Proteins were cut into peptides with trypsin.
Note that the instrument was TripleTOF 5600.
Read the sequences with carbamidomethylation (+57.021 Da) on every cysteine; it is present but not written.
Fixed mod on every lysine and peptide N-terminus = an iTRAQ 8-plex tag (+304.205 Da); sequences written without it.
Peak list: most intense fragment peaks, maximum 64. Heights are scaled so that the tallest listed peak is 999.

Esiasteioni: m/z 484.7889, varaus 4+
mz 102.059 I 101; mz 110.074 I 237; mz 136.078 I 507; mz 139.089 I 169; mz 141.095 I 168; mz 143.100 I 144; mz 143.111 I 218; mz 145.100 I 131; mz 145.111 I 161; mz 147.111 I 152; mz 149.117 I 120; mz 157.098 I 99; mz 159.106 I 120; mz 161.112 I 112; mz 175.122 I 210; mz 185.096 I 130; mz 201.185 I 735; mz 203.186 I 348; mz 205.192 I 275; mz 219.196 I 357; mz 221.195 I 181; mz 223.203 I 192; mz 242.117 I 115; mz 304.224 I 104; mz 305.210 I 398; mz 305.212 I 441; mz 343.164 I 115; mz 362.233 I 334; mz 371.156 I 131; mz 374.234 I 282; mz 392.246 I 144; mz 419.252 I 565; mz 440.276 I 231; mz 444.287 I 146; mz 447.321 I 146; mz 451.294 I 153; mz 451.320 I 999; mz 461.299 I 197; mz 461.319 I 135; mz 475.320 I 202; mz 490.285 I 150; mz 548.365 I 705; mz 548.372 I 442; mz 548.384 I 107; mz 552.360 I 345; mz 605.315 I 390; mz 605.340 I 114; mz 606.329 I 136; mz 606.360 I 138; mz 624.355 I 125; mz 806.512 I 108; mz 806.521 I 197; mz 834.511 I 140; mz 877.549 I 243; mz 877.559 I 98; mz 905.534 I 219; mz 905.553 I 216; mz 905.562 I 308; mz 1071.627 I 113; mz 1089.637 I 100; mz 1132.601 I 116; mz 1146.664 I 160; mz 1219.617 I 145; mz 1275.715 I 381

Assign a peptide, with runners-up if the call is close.
RIPYAPSGEIPK, near certain

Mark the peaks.
136.078 immonium Y; 305.212 tag ion; 371.156 internal PSGE; 451.320 y1; 461.319 b1; 548.372 y2; 624.355 y9-H2O++; 806.521 a4; 834.511 b4; 877.559 a5; 905.553 b5; 1071.627 b7-H2O; 1089.637 b7; 1146.664 b8; 1275.715 b9